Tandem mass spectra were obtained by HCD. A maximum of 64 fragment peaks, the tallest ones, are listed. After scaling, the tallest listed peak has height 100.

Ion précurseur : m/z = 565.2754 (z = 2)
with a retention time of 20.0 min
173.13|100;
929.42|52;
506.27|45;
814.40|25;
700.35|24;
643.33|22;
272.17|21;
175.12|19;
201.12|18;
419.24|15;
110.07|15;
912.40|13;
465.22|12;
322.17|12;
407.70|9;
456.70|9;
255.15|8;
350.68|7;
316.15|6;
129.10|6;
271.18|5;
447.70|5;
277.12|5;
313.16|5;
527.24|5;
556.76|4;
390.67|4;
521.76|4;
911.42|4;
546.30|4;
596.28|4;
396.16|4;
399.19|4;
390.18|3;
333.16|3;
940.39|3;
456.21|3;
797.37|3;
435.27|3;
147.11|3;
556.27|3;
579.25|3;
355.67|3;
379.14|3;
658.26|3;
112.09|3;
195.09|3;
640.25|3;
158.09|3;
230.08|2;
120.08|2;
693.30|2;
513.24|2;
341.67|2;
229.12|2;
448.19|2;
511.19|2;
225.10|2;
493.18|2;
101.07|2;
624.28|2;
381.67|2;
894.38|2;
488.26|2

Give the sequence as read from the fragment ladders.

Precursor record: m/z 565.2754 | charge 2+ | neutral mass 1128.536 Da.

In the y series, reading runs from the C-terminus and begins at water plus a proton (19.018):
y1 175.12: +156.10 = R
y2 272.17: +97.05 = P
y3 419.24: +147.07 = F
y4 506.27: +87.03 = S
y5 643.33: +137.06 = H
y6 700.35: +57.02 = G
y7 814.40: +114.05 = N
y8 929.42: +115.02 = D
MH+ minus the last y ion: 200.12 = possibly L/I + S, or T + V

b ions in order from the N-terminus, measured from a proton (1.007):
b2 201.12: +200.11 = possibly L/I + S, or T + V
b3 316.15: +115.03 = D
b(n) 624.28: +308.13 = a gap of unknown composition

Putting the steps together: [gap 200.11]DNGHSFPR. This is not a full sequence.

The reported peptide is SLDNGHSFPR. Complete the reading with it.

200.11 Da is SL, whose residues add up to 200.116.
Total: 1128.531 Da calculated, 1128.536 Da from the precursor.

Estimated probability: 0.99
Peak labels: imm. H 110.07, imm. R-NH3 112.09, imm. F 120.08, y1-NH3 158.09, a2 173.13, y1 175.12, GH internal 195.09, b2 201.12, HS internal 225.10, LD internal 229.12, DN internal 230.08, y2-NH3 255.15, y2 272.17, y5-H2O^2 313.16, b3 316.15, y5^2 322.17, y6-H2O^2 341.67, y6^2 350.68, NGHS internal 396.16, y7-NH3^2 399.19, y7^2 407.70, y3 419.24, y8-H2O^2 456.21, y8-NH3^2 456.70, y8^2 465.22, y4-H2O 488.26, y4 506.27, y9-NH3^2 513.24, y9^2 521.76, prec-H2O^2 556.27, prec-NH3^2 556.76, a6 596.28, b6 624.28, y5 643.33, b7-H2O 693.30, y6 700.35, y7-NH3 797.37, y7 814.40, y8-H2O 911.42, y8-NH3 912.40, y8 929.42